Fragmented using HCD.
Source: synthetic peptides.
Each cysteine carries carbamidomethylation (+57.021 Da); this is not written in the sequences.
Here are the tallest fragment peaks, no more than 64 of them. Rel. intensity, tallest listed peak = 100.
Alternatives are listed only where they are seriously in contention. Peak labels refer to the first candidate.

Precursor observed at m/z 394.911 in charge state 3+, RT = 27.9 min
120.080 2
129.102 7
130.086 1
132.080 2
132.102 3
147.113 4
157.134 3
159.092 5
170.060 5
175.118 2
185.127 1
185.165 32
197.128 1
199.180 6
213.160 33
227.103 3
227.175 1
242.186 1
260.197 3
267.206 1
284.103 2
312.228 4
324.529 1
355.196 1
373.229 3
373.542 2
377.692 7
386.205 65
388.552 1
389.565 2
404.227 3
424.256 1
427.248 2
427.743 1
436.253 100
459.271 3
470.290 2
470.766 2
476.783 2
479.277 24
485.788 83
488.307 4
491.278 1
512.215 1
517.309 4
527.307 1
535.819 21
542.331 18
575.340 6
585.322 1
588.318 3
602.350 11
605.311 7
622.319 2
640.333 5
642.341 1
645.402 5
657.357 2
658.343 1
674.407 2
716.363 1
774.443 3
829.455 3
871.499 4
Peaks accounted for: {"175.118": "y1 +R", "404.227": "y3 +TQ", "517.309": "y4 +L", "645.402": "y5 +K", "774.443": "y6 +E", "871.499": "y7 +P", "436.253": "y7++", "485.788": "y8++ +V", "542.331": "y9++ +L", "213.160": "b2 +VL", "312.228": "b3 +V", "427.248": "y7-H2O++", "427.743": "y7-NH3++", "476.783": "y8-H2O++", "185.165": "a2", "197.128": "internal VP", "227.103": "internal PE", "242.186": "internal KL", "355.196": "internal PEK"}
Match: VLVPEKLTQR
Confidence: almost certain, 99%
PTMs: none; Chemical formula: C53H95N15O15; Calculated monoisotopic mass: 1181.7132 Da; Explained intensity: 56%; Cleavages seen: 8 of 9